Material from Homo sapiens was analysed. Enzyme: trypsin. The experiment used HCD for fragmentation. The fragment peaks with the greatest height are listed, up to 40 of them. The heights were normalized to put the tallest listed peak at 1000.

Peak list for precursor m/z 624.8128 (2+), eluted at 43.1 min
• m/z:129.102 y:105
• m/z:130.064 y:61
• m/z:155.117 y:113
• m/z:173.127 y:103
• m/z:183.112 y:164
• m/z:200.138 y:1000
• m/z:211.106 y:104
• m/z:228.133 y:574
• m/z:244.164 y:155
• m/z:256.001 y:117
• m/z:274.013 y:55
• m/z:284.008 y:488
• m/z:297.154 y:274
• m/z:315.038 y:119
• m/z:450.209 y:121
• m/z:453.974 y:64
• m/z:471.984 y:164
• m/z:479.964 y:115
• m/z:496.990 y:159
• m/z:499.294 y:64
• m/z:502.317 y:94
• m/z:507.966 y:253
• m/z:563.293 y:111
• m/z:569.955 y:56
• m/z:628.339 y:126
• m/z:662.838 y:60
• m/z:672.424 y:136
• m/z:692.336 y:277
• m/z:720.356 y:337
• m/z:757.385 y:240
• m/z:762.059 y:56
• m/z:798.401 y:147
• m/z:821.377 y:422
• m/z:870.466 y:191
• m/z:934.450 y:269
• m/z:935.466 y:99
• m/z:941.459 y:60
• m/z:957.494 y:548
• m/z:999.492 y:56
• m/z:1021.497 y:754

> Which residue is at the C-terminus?
R, that is, arginine.

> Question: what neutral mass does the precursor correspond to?
1247.611 Da, the result of (m/z minus 1.00728) times 2.

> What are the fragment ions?
* 450.209 = y3 +QM(ox)R
* 563.293 = y4 +L
* 692.336 = y5 +E
* 821.377 = y6 +E
* 934.450 = y7 +L
* 1021.497 = y8 +S
* 228.133 = b2 +NL
* 499.294 = y4-CH4SO
* 628.339 = y5-CH4SO
* 757.385 = y6-CH4SO
* 870.466 = y7-CH4SO
* 957.494 = y8-CH4SO
* 211.106 = b2-NH3
* 297.154 = b3-H2O
* 200.138 = a2

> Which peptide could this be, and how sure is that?
NLSLEELQM(ox)R (0.99)

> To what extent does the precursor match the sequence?
Calculation gives m/z 624.8163, hence an error of -5.6 ppm.

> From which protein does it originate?
Serine/threonine-protein kinase 3 (STK3, Q13188), residues 442 to 451.

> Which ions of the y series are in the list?
y3, y4, y5, y6, y7 and y8.